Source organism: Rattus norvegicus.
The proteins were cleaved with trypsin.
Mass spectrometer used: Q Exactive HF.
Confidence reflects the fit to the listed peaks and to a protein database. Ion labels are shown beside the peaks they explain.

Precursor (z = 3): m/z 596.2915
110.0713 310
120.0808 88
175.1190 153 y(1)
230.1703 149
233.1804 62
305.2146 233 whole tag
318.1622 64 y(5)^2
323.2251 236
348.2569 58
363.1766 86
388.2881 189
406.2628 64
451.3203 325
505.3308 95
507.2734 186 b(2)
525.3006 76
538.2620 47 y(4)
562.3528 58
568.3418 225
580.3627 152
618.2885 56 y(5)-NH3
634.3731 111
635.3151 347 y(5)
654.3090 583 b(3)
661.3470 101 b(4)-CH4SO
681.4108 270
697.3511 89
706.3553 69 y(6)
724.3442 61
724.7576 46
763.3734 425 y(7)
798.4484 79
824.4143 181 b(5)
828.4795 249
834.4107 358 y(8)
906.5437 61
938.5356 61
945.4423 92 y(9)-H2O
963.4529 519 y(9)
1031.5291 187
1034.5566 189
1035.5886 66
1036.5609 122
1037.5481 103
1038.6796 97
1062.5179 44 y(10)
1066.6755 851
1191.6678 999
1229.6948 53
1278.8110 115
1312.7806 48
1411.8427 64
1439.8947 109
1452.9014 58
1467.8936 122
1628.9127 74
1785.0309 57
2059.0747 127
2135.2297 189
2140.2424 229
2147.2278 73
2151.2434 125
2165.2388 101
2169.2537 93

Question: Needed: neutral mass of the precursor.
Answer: With 1.00728 as the proton mass, (m/z − 1.00728) × 3 = 1785.853 Da.

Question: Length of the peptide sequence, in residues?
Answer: Its length is 14 residues.

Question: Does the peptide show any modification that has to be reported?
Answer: Yes, it has a TMTpro tag on the N-terminus and oxidation on M3.

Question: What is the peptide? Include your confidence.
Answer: [TMTpro]-SDM[Oxidation]AVEAGAPYAER
Confidence: secure, 99%
Lower-ranked matches: none in contention

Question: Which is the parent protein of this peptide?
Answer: Immunoglobulin superfamily member 8 (Igsf8, A0A8I6ANQ3), residues 272 to 285.

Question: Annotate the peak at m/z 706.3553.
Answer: The peak at m/z 706.3553 comes from y(6), that is, the last 6 residues (APYAER), charge 1+.

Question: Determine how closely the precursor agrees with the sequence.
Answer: We calculate m/z 596.2915, so the error is -0.1 ppm.

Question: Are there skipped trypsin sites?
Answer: It has none.